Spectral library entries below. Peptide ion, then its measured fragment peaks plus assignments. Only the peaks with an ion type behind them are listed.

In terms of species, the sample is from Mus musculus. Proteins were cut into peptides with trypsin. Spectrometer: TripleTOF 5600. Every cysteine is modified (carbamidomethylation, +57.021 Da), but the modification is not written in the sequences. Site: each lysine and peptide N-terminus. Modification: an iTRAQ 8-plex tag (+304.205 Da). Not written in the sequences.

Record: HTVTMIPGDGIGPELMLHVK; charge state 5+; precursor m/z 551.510
110.071 63 H immonium
263.155 14 b2-H2O++
270.108 43 PGD internal
284.121 23 GPE internal
305.210 35 tag ion
327.129 52 PGDG internal
340.187 32 PEL internal
344.223 12 y3++
372.219 29 b4++
414.275 23 a1
442.268 36 b1
451.314 100 y1
543.315 24 b2
624.377 14 b3-H2O
642.382 16 b3
687.439 42 y3
725.419 61 b4-H2O
743.425 25 b4
800.525 14 y4
846.477 11 a5
856.461 21 b5-H2O
874.468 60 b5
987.560 29 b6
1044.646 13 y6
Posterior probability: 0.99

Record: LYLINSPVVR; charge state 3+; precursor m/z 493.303
136.075 30 Y immonium
157.098 4 SP-CO internal
158.094 9 y1-NH3
169.133 12 PV-CO internal
175.118 26 y1
185.091 3 SP internal
197.128 11 PV internal
257.161 7 y2-NH3
274.188 6 y2
284.160 5 SPV internal
296.197 4 PVV internal
299.132 3 NSP internal
305.211 23 tag ion
373.257 7 y3
390.298 15 a1
418.294 100 b1
453.281 12 y4-NH3
470.309 28 y4
540.316 4 y5-NH3
553.358 22 a2
557.338 18 y5
581.356 70 b2
653.375 6 y6-H2O
654.358 10 y6-NH3
666.447 8 a3
671.380 54 y6
694.442 23 b3
766.462 3 y7-H2O
767.448 4 y7-NH3
784.460 17 y7
897.548 4 y8
Posterior probability: 0.99

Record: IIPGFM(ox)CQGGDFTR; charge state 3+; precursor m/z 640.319
155.083 20 PG internal
158.092 8 y1-NH3
175.119 18 y1
259.141 10 y2-NH3
276.169 6 y2
289.096 6 CQ internal
302.150 13 PGF internal
390.304 16 a1
418.296 100 b1
423.234 27 y3
503.386 9 a2
531.378 51 b2
538.266 6 y4
595.287 10 y5
652.303 46 y6
685.447 19 b4
763.336 12 y7-NH3
780.370 12 y7
832.514 8 b5
923.362 6 y8-NH3
940.399 31 y8
1023.425 10 y9-CH4SO
Posterior probability: 0.99

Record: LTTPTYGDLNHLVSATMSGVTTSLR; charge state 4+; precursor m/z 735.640
104.052 8 M immonium
110.070 48 H immonium
129.101 7 GV-CO internal
136.074 22 Y immonium
157.096 9 GV internal
158.092 13 y1-NH3
175.117 31 y1
201.122 12 VT internal
251.148 10 HL internal
252.109 9 NH internal
271.176 10 y2-NH3
288.198 8 y2
365.194 13 LNH internal
375.236 16 y3
390.293 8 a1
418.291 54 b1
459.247 9 y4-NH3
476.280 31 y4
501.327 30 b2-H2O
519.340 26 b2
534.217 10 PTYGD internal
577.326 100 y5
602.374 31 b3-H2O
620.385 46 b3
676.397 23 y6
733.418 52 y7
800.486 7 b5-H2O
802.442 9 y8-H2O
818.493 13 b5
820.441 66 y8
935.495 8 b15-H2O++
951.491 12 y9
1153.609 15 b8
1380.744 32 b10
1517.768 31 b11
1630.876 23 b12
1729.933 11 b13
1798.943 16 b14-H2O
Posterior probability: 0.99